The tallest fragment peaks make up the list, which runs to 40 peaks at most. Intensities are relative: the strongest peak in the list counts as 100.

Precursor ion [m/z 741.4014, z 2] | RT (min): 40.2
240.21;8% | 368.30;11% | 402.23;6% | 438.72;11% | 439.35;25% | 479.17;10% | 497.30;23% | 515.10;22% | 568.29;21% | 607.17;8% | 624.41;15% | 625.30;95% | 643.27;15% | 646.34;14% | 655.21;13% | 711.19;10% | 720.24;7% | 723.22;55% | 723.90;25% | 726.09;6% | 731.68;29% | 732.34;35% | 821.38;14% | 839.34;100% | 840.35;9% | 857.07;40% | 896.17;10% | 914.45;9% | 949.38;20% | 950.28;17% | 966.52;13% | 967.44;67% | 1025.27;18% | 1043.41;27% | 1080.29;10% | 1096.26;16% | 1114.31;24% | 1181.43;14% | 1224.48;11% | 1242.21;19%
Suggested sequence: ATQTLQTLGEAQSK(+6) - almost certain, 99%
Precursor mass error: +3.6 ppm
Share of listed intensity explained: 73%
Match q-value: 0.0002
Protein match: Myb-binding protein 1A (Mybbp1a, Q7TPV4)
Position in protein: 1060-1073
Species: Mus musculus
Precursor neutral mass: 1480.788 Da
Fragment ions:
240.21 y2
368.30 y3
439.35 y4
568.29 y5
625.30 y6
839.34 y8
967.44 y9
1080.29 y10
1181.43 y11
655.21 y12(2+)
402.23 b4
515.10 b5
643.27 b6
857.07 b8
914.45 b9
1043.41 b10
1114.31 b11
607.17 y6-H2O
720.24 y7-H2O
821.38 y8-H2O
949.38 y9-H2O
646.34 y12-H2O(2+)
497.30 b5-H2O
726.09 b7-H2O
1025.27 b10-H2O
1224.48 b12-H2O
732.34 precursor-H2O(2+)

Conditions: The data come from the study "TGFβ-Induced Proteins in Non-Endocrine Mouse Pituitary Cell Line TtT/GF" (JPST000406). Source organism: Mus musculus. Conditions of this sample: strain: TtT/GF; material: cultured cells; silac mix: vehicle (light) and SB431542 TGFβ receptor I inhibitor (heavy); fraction: fraction 13. Digest: trypsin. The spectra were recorded on LTQ Orbitrap. Fragment tolerance: 0.5 m/z.